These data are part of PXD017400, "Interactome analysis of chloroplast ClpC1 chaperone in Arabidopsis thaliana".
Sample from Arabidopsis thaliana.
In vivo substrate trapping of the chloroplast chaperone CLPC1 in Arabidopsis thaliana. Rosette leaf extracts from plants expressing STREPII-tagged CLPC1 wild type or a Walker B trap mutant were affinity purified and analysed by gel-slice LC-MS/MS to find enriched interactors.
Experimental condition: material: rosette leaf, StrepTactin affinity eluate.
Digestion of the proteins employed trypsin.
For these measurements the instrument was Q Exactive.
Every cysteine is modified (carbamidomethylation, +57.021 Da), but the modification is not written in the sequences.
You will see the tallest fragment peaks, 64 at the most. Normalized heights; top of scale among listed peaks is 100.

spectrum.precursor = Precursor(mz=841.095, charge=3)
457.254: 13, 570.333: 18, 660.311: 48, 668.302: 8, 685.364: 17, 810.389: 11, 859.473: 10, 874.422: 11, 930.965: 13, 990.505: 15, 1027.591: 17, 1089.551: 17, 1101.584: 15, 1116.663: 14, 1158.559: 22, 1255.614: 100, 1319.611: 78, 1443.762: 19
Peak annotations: [(457.254, "y(4)"), (570.333, "y(5)"), (660.311, "y(11)++"), (685.364, "y(6)"), (859.473, "b(9)"), (990.505, "b(10)"), (1158.559, "y(10)-CH4SO"), (1255.614, "y(11)-CH4SO"), (1319.611, "y(11)")]
Proposed sequence: IAAAQGLYAMVLPGFWM(ox)DIGQPR (confidence 0.90)
Modifications: oxidation on M17 | Theoretical neutral mass: 2520.2658 Da | Matched intensity: 72% | Bond coverage: 6 of 22 | Observed mass: 2520.263 Da | Order taken from the database: I1-A9, V11-L12, P13-M17, G20-R23